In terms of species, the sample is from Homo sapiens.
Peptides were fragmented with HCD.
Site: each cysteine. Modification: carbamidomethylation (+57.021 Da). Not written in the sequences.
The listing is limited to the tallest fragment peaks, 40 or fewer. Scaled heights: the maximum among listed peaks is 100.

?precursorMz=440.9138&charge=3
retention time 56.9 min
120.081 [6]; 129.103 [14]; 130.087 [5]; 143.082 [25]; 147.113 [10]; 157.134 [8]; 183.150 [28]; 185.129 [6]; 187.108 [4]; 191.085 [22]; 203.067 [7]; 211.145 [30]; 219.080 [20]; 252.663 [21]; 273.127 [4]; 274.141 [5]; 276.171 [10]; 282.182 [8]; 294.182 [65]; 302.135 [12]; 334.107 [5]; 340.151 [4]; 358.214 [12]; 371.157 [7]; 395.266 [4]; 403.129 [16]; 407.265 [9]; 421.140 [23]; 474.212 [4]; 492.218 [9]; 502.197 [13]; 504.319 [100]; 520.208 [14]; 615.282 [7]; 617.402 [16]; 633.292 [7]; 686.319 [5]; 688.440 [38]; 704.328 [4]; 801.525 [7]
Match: SMSDVLALPIFK
Confidence: 99%
Modified residues: none
Chemical formula: C61H101N13O17S
Monoisotopic mass: 1319.7159 Da
Error: +2.8 ppm
Intensity explained: 90%
Residues whose order the peaks leave open: S1-M2, S3-D4
Annotation: 147.113 = y1 +K, 294.182 = y2 +F, 407.265 = y3 +I, 504.319 = y4 +P, 252.663 = y4(2+), 617.402 = y5 +L, 688.440 = y6 +A, 801.525 = y7 +L, 219.080 = b2 +SM, 421.140 = b4 +SD, 520.208 = b5 +V, 633.292 = b6 +L, 704.328 = b7 +A, 129.103 = y1-H2O, 130.087 = y1-NH3, 276.171 = y2-H2O, 403.129 = b4-H2O, 502.197 = b5-H2O, 615.282 = b6-H2O, 686.319 = b7-H2O, 191.085 = a2, 157.134 = LA-CO internal, 183.150 = LP-CO internal, 185.129 = LA internal, 203.067 = SD internal, 211.145 = LP internal, 282.182 = ALP internal, 302.135 = SDV internal, 334.107 = MSD internal, 358.214 = PIF internal, 395.266 = LALP internal, 120.081 = imm F